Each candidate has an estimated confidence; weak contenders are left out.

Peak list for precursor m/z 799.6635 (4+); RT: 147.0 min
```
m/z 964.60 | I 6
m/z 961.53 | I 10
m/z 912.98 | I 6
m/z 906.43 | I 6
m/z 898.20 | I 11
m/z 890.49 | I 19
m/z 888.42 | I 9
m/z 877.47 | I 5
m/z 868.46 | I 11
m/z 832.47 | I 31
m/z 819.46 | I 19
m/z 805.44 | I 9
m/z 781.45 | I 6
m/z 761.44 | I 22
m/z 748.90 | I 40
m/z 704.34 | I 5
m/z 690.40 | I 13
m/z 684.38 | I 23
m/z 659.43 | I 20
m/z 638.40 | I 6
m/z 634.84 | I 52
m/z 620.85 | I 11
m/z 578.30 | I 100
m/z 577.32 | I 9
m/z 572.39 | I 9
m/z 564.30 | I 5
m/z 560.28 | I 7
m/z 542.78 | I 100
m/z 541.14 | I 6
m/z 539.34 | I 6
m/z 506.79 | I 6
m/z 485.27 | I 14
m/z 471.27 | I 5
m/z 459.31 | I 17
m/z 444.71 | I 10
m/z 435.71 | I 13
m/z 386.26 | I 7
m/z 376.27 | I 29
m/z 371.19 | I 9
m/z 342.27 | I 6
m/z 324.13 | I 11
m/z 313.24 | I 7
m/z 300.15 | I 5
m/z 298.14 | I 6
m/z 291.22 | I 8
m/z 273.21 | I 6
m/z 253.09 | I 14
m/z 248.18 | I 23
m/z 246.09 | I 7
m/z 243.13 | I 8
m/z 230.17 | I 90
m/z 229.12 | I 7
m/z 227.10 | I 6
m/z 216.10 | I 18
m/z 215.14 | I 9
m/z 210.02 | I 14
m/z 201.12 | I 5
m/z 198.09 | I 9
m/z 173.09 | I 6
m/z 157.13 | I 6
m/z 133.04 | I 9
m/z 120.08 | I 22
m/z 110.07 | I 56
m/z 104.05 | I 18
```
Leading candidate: (tmt)-FEALAAHDALVELSGAMNTAAC(cam)SLM(ox)K(tmt) - 70%; or (tmt)-FEALAAHDALVELSGAM(ox)NTAAC(cam)SLMK(tmt) - 25%
The peaks do not settle the modification site.
Marked peaks under the best match: 376.27 [y1] | 577.32 [b3] | 690.40 [b4] | 761.44 [b5] | 832.47 [b6] | 485.27 [b7²⁺] | 542.78 [b8²⁺] | 578.30 [b9²⁺] | 634.84 [b10²⁺] | 684.38 [b11²⁺] | 748.90 [b12²⁺] | 805.44 [b13²⁺] | 877.47 [b15²⁺] | 912.98 [b16²⁺] | 459.31 [y2-CH4SO] | 572.39 [y3-CH4SO] | 659.43 [y4-CH4SO] | 819.46 [y5-CH4SO] | 890.49 [y6-CH4SO] | 961.53 [y7-CH4SO] | 906.43 [y15-NH3²⁺] | 868.46 [b15-H2O²⁺] | 173.09 [int(TA)] | 198.09 [int(NT-H2O)] | 201.12 [int(LS)] | 215.14 [int(EL-CO)] | 216.10 [int(NT)] | 229.12 [int(VE)] | 243.13 [int(EL)] | 246.09 [int(MN)] | 253.09 [int(HD)] | 300.15 [int(DAL)] | 324.13 [int(AHD)] | 104.05 [immonium M] | 110.07 [immonium H] | 120.08 [immonium F] | 133.04 [immonium C(cam)] | 230.17 [cleaved tag]

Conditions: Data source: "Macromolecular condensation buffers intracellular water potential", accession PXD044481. Species of origin: Mus musculus. Experimental condition: material: primary lung fibroblasts; tmt channels: control, hypoosmotic, hyperosmotic, low temperature, high temperature (duplicates) mixed in one run. Peptides were produced with trypsin as the protease. Instrument and fragmentation method: Q Exactive, HCD.